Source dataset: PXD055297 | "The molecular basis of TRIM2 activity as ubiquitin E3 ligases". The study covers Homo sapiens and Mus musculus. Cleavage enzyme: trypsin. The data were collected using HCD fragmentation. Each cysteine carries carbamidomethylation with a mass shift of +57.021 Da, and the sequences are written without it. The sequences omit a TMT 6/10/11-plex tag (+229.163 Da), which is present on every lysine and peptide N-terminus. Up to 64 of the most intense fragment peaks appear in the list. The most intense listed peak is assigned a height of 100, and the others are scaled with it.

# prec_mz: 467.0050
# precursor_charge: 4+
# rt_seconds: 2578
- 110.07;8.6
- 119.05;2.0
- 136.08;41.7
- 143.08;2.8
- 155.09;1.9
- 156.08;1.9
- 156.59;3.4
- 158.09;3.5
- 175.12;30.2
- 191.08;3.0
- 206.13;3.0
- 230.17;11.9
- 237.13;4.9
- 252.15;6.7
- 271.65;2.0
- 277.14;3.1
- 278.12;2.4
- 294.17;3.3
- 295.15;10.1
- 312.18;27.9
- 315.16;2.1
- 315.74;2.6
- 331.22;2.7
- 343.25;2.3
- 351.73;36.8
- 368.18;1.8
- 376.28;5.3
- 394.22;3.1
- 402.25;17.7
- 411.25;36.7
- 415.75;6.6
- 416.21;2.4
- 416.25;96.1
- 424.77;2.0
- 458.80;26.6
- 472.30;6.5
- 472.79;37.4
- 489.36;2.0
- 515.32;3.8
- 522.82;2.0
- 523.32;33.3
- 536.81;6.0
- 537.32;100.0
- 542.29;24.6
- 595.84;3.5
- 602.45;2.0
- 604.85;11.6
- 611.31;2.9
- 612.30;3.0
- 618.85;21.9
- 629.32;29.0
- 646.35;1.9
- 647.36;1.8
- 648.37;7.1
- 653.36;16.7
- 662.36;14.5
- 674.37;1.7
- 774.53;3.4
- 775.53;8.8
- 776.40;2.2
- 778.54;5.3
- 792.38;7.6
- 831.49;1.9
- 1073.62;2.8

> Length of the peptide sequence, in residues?
11 amino acid residues.

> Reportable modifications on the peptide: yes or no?
No reportable modification.

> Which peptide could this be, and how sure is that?
#1 KDEIEYSMVHR (prob. 0.99)

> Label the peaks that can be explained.
110.07 (Imm-H) | 136.08 (Imm-Y) | 156.59 (y2 2+) | 158.09 (y1-NH3) | 175.12 (y1) | 206.13 (y3 2+) | 230.17 (whole tag) | 237.13 (int VH) | 271.65 (y4 2+) | 294.17 (y2-H2O) | 295.15 (y2-NH3) | 312.18 (y2) | 315.16 (y5 2+) | 351.73 (b2 2+) | 368.18 (int MVH) | 394.22 (y3-NH3) | 411.25 (y3) | 416.25 (b3 2+) | 472.79 (b4 2+) | 537.32 (b5 2+) | 542.29 (y4) | 611.31 (y5-H2O) | 618.85 (b6 2+) | 629.32 (y5) | 653.36 (b7-H2O 2+) | 662.36 (b7 2+) | 792.38 (y6) | 831.49 (b3) | 1073.62 (b5)

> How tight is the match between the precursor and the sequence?
Calculation gives m/z 467.0052, hence an error of -0.5 ppm.

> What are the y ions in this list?
y1, y2, y3, y4, y5 and y6.

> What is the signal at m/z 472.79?
That peak, m/z 472.79, is b4 2+: the first 4 residues (KDEI), charge 2+.

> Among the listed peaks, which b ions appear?
b2, b3, b4, b5, b6 and b7.